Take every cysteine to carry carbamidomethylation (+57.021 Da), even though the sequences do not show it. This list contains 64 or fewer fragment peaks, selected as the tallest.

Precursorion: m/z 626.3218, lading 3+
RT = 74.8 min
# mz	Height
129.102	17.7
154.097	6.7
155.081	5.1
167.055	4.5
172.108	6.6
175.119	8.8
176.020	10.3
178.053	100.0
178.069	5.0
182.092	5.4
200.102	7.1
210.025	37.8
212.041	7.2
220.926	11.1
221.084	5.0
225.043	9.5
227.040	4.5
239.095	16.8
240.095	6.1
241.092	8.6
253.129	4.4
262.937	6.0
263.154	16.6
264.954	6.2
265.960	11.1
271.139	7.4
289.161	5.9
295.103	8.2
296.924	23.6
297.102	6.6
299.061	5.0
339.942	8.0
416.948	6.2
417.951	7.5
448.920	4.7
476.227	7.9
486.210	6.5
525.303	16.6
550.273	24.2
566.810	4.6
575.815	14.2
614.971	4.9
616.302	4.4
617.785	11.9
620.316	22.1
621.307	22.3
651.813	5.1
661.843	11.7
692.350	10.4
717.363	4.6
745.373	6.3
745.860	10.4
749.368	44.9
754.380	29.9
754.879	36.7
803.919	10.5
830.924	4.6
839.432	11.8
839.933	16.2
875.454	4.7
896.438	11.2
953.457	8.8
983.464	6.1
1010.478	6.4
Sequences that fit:
  QAAVGQGDFHLLDHRGR (99%)
Theoretical neutral mass: 1875.9452 Da
Intensity explained: 32%
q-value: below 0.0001
Neutral mass: 1875.944 Da
Residues the ladder does not order: Q1-A2, G5-Q6, G7-D8, F9-D13, R15-G16
Identified fragments: {"a_2": 172.108, "y_1": 175.119, "b_2-H2O": 182.092, "b_2": 200.102, "b_3-H2O": 253.129, "y_4(2+)": 263.154, "b_3": 271.139, "y_4": 525.303, "y_9-H2O(2+)": 566.810, "y_9(2+)": 575.815, "precursor-H2O(3+)": 620.316, "y_11(2+)": 661.843, "y_12-NH3(2+)": 717.363, "b_14(2+)": 745.373, "y_13-NH3(2+)": 745.860, "y_13(2+)": 754.380, "y_13(2+) iso1": 754.879, "y_14(2+)": 803.919, "y_15-NH3(2+)": 830.924, "y_15(2+)": 839.432, "y_15(2+) iso1": 839.933}

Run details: Species listed for the study: Homo sapiens and Mus musculus. Proteolysis was carried out with trypsin. The spectra were recorded on Q Exactive.